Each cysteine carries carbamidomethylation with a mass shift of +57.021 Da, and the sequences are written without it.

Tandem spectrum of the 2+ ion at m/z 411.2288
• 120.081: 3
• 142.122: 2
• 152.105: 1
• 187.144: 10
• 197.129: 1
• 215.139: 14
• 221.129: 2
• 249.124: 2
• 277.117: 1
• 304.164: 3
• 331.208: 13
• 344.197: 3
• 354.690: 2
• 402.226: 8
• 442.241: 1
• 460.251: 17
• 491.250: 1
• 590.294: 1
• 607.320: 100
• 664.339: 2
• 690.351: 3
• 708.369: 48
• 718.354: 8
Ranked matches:
#1 LTFEGVR - secure
Modifications: none; Chemical formula: C37H60N10O11; Calculated mass: 820.4443 Da; Bond coverage: 4 of 6; Measured neutral mass: 820.443 Da
Peak assignments:
mz,ion
607.320,y5
708.369,y6
460.251,y4
215.139,b2
331.208,y3
187.144,a2
402.226,p-H2O++
304.164,y5++
690.351,y6-H2O
344.197,b3-H2O
120.081,immonium F
221.129,TF-CO internal
249.124,TF internal
354.690,y6++
491.250,b4
442.241,y4-H2O
277.117,FE internal
197.129,b2-H2O
590.294,y5-NH3

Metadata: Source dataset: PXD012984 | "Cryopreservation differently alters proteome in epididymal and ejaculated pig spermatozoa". The sample material stems from Sus scrofa domesticus. Sample conditions: material: spermatozoa. Proteolysis was carried out with trypsin. For these measurements the instrument was TripleTOF 5600.